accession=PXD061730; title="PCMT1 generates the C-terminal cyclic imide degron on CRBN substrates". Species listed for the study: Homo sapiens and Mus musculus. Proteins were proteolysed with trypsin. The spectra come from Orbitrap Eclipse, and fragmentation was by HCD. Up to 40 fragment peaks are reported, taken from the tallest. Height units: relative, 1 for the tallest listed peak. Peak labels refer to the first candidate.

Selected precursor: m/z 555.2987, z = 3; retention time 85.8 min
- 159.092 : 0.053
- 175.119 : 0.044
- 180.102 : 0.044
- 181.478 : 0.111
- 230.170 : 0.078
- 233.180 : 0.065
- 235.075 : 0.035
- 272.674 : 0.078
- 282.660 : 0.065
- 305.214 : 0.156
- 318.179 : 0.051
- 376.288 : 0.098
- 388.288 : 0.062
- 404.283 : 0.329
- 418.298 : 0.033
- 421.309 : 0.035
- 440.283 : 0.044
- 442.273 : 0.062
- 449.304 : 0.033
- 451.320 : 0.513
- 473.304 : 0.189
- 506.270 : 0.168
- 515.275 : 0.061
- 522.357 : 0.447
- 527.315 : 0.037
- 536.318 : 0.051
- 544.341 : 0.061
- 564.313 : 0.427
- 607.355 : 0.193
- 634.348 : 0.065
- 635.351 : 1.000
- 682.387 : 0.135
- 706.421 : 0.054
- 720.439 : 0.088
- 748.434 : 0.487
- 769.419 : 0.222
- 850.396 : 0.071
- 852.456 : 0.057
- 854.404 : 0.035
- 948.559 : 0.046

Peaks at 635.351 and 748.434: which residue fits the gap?
Subtraction gives 113.083, which matches the residue mass of leucine or isoleucine (L/I) (113.084).

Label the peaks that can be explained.
451.320 = y1, 522.357 = y2, 682.387 = y3, 769.419 = y4, 515.275 = y6++, 404.283 = b1, 564.313 = b2, 635.351 = b3, 748.434 = b4, 852.456 = y5-CH4SO, 506.270 = y6-H2O++, 376.288 = a1, 536.318 = a2, 607.355 = a3, 720.439 = a4, 235.075 = int M[Oxidation]S, 305.214 = tag ion

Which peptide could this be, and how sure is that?
[TMTpro]-VC[Carbamidomethyl]ALM[Oxidation]SC[Carbamidomethyl]AK[TMTpro] (99%)